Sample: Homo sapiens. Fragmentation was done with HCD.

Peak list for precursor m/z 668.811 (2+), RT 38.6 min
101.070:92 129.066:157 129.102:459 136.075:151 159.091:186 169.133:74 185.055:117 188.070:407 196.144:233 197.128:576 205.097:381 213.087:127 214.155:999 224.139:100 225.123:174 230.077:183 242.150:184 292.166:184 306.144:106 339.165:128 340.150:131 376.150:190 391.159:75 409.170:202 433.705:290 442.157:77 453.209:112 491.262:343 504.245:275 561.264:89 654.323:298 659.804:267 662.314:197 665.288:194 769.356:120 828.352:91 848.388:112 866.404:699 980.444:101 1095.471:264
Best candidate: QIDNPDYKGTW, 99%
Modified residues: none; Elemental formula: C60H85N15O20; Monoisotopic mass: 1335.6095 Da; From protein: Calreticulin (CALR, P27797); Protein positions: 279-289; Species: Homo sapiens; Measured neutral mass: 1335.607 Da
Peak annotations: 205.10 = y1 | 306.14 = y2 | 491.26 = y4 | 654.32 = y5 | 769.36 = y6 | 866.40 = y7 | 433.71 = y7(2+) | 980.44 = y8 | 1095.47 = y9 | 242.15 = b2 | 848.39 = y7-H2O | 224.14 = b2-H2O | 225.12 = b2-NH3 | 339.17 = b3-H2O | 340.15 = b3-NH3 | 453.21 = b4-H2O | 665.29 = b6-H2O | 828.35 = b7-H2O | 101.07 = a1 | 214.16 = a2 | 659.80 = p-H2O(2+) | 213.09 = internal-PD | 230.08 = internal-DN | 292.17 = internal-YK | 376.15 = internal-PDY | 442.16 = internal-DNPD | 504.25 = internal-PDYK | 561.26 = internal-PDYKG | 662.31 = internal-PDYKGT | 136.08 = imm(Y) | 159.09 = imm(W)